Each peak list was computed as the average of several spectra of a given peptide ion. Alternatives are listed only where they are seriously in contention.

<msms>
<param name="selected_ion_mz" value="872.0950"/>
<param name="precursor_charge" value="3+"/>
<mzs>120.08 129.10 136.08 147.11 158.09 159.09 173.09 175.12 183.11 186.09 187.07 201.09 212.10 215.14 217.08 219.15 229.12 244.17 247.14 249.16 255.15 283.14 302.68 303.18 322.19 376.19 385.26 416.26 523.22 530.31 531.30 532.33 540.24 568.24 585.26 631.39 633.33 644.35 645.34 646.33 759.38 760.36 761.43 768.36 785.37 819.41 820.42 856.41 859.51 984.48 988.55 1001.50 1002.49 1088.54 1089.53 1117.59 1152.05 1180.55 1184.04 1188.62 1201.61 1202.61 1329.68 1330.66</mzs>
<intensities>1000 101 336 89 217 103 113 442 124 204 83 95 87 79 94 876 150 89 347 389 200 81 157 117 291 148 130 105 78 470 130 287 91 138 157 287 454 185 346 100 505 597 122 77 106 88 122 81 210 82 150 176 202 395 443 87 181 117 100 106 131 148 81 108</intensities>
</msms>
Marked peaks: y6 759.38 | y4 530.31 | y9 iso1 1089.53 | y1 175.12 | y9 1088.54 | y5 645.34 | a2 158.09 | b2 186.09 | y8 iso1 1002.49 | y8 1001.50 | b6 585.26 | y10 iso1 1202.61 | b6-17 568.24 | y10 1201.61 | y4 iso1 531.30 | y2 303.18 | y3 416.26 | y5 iso1 646.33 | b10 984.48 | y12 1329.68 | b9 856.41 | b8-17 768.36
Proposed peptide: NANDGISLAQTAEGALSEINN[+0.9840]NLQR
Estimated confidence: 65%
Alternative assignments: NANDGISLAQTAEGALSEINNN[+0.9840]LQR, 20%; NANDGISLAQTAEGALSEIN[+0.9840]NNLQR, 15%
The peaks do not settle the modification site.

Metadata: The sample was prepared from Escherichia coli. Acquired with HCD fragmentation.